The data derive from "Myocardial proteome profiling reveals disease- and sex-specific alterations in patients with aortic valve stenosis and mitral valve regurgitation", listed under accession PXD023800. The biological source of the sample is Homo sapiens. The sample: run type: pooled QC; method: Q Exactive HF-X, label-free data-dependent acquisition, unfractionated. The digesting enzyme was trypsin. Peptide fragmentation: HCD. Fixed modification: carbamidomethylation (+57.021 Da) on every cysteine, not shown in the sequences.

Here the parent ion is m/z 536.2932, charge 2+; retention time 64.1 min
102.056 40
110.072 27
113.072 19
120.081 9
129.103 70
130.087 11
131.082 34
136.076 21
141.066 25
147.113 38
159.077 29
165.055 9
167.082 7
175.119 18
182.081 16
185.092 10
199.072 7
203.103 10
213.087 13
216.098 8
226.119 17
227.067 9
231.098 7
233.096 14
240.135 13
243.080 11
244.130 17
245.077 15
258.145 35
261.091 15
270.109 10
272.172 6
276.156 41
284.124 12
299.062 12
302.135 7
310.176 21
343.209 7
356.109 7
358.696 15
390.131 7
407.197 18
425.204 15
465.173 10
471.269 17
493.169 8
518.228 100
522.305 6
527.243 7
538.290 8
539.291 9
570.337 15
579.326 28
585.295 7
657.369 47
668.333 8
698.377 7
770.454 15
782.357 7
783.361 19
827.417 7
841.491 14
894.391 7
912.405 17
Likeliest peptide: ETALSVQAPR [very strong]
Monoisotopic mass: 1070.5720 Da
Bond coverage: 8 of 9
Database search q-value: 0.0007
Source protein: Xin actin-binding repeat-containing protein 1 (XIRP1, Q702N8)
Protein's organism: Homo sapiens
Neutral mass: 1070.572 Da
Annotation: a1 = 102.056, y1 = 175.119, a2 = 203.103, b2-H2O = 213.087, b2 = 231.098, y2 = 272.172, b3-H2O = 284.124, b3 = 302.135, y3 = 343.209, y4 = 471.269, y5 = 570.337, y6 = 657.369, y7 = 770.454, y8 = 841.491